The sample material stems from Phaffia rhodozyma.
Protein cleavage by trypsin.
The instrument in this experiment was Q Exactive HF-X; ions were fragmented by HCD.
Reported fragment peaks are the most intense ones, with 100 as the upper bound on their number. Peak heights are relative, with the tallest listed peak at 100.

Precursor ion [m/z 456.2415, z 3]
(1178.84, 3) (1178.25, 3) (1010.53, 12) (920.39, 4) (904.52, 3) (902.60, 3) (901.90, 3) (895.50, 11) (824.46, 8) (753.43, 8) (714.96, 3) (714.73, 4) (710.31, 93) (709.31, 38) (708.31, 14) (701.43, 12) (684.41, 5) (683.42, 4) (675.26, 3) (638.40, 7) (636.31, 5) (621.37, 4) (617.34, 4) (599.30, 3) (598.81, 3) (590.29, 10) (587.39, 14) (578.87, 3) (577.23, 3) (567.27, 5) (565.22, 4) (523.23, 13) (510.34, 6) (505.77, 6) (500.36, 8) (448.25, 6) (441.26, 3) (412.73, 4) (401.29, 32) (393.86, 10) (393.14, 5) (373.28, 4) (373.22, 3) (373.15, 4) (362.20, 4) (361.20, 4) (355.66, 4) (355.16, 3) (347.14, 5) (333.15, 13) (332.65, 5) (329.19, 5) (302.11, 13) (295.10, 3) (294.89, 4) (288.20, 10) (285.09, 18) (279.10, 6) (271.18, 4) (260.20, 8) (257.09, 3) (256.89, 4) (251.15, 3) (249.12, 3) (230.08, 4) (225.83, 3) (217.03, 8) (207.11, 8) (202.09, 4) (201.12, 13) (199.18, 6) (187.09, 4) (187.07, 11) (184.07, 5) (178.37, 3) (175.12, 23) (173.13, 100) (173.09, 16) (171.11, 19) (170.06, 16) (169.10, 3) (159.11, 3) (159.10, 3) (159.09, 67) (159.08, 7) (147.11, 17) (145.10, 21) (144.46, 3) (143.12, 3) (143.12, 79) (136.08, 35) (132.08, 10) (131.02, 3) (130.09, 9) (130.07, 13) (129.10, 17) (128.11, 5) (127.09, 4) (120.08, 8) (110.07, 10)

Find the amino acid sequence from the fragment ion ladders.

Since the precursor at m/z 456.2415 has charge 3+, its neutral mass is 1365.703 Da.

y fragments, read from the C-terminus, starting with one water and one proton (19.018):
y1 147.11: +128.09 = K
y2 260.20: +113.09 = L/I
y3 373.28: +113.08 = L/I
y4 510.34: +137.06 = H
y5 638.40: +128.06 = Q
y6 753.43: +115.03 = D
y7 824.46: +71.03 = A
y8 895.50: +71.04 = A
y9 1010.53: +115.03 = D
Mass difference, last y ion to MH+: 356.18 = a gap, not read here

Sequence with mass gaps: <gap 356.18>DAADQHLLK. Leu and Ile weigh the same, so both are written L.

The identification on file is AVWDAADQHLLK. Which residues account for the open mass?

AVW accounts for the 356.18 gap (calc. 356.185).
Peptide mass: 1365.704 Da (calculated).

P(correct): 0.99
Assignments: 147.11 -> y1 +K | 260.20 -> y2 +L | 373.28 -> y3 +L | 510.34 -> y4 +H | 638.40 -> y5 +Q | 753.43 -> y6 +D | 824.46 -> y7 +A | 412.73 -> y7++ | 895.50 -> y8 +A | 448.25 -> y8++ | 1010.53 -> y9 +D | 505.77 -> y9++ | 598.81 -> y10++ +W | 171.11 -> b2 +AV | 129.10 -> y1-H2O | 130.09 -> y1-NH3 | 621.37 -> y5-NH3 | 590.29 -> y10-NH3++ | 143.12 -> a2 | 373.15 -> internal WDA | 110.07 -> H immonium | 159.09 -> W immonium